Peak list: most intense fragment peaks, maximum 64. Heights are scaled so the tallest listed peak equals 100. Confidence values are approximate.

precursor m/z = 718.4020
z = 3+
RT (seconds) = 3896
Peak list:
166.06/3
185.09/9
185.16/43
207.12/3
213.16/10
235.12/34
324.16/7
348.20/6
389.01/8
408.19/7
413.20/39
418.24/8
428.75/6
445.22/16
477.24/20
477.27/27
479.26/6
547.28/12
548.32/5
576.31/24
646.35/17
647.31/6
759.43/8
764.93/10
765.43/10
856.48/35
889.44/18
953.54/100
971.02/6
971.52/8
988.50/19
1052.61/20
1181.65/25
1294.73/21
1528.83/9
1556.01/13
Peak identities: y9 at 953.54, a2 at 185.16, PSID internal at 413.20, y8 at 856.48, PH internal at 235.12, y9 2+ at 477.27, y11 at 1181.65, PHLEV internal at 576.31, y12 at 1294.73, PHLE internal at 477.24, y10 at 1052.61, y6 at 646.35, y5 at 547.28, b2 at 213.16, y14 2+ isotope at 765.43, y14 2+ at 764.93, PS internal at 185.09, y14 at 1528.83, y4 at 418.24, y7 at 759.43, y18 2+ isotope at 971.52, PHL internal at 348.20, PSIDPH internal at 647.31, y8 2+ at 428.75, y18 2+ at 971.02, HLEV internal at 479.26, PH-CO internal at 207.12
Suggested sequence: VLPSIDPHLEVPPIVEVGSR
Match probability: 99%
Molecular formula: C98H161N25O29; Theoretical neutral mass: 2152.1892 Da; Error: -2.3 ppm; Intensity explained: 84%; Measured neutral mass: 2152.184 Da; Order not shown by the fragments: V1-L2, P3-D6, P7-H8, V17-R20

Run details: Organism: Bos taurus. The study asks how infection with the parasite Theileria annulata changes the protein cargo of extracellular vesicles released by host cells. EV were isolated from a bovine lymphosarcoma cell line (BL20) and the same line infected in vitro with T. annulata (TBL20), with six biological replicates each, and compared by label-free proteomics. Sample details: strain: TBL20 (BL20 infected with Theileria annulata Hissar); material: extracellular vesicles from culture supernatant; treatment: Theileria annulata infection; time: 12 hours conditioning; medium: RPMI with 20% EV-depleted fetal calf serum; extract: ultracentrifugation EV pellet, tryptic digest. Digest: trypsin. The measurements were made on Q Exactive.